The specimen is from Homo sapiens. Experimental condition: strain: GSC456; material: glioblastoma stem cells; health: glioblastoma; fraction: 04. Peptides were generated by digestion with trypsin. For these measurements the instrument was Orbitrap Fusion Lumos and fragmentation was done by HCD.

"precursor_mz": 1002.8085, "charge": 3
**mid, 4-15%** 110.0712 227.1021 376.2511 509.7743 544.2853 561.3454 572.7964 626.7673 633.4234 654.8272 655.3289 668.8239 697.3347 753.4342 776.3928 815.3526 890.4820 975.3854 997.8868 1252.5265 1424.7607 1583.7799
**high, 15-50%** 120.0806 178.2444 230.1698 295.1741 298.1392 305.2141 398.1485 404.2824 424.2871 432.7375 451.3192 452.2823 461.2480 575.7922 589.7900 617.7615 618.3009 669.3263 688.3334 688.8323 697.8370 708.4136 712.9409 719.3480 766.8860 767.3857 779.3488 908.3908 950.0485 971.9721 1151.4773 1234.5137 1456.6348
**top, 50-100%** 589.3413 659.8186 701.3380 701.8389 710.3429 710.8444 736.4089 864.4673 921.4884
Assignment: [TMTpro]-FHFQGPC[Carbamidomethyl]GTTLPEALAC[Carbamidomethyl]HENETVS
Assignment confidence: 99%
Formula: C124[13C]7H197N33[15N]2O42S2; Calculated monoisotopic mass: 3005.3972 Da; Precursor mass error: +2.1 ppm; Share of listed intensity explained: 61%; Backbone bonds with an ion: 13 of 23; Protein match: NAD-dependent protein deacylase sirtuin-5, mitochondrial (SIRT5, Q9NXA8); Residues: 287-310; Protein's organism: Homo sapiens; Order not shown by the fragments: P12-A16, H18-S24
Peaks accounted for: 110.0712 -> imm. H; 120.0806 -> imm. F; 227.1021 -> PE internal; 295.1741 -> b2²⁺; 298.1392 -> PEA internal; 305.2141 -> whole tag; 424.2871 -> a1; 432.7375 -> b4²⁺; 452.2823 -> b1; 461.2480 -> b5²⁺; 509.7743 -> b6²⁺; 561.3454 -> a2; 589.3413 -> b2; 589.7900 -> b7²⁺; 618.3009 -> b8²⁺; 659.8186 -> b9-H2O²⁺; 668.8239 -> b9²⁺; 669.3263 -> b9²⁺ isotope; 708.4136 -> a3; 710.3429 -> b10-H2O²⁺; 710.8444 -> b10-H2O²⁺ isotope; 719.3480 -> b10²⁺; 736.4089 -> b3; 766.8860 -> b11-H2O²⁺; 767.3857 -> b11-H2O²⁺ isotope; 815.3526 -> y7; 864.4673 -> b4; 921.4884 -> b5; 975.3854 -> y8; 1456.6348 -> y13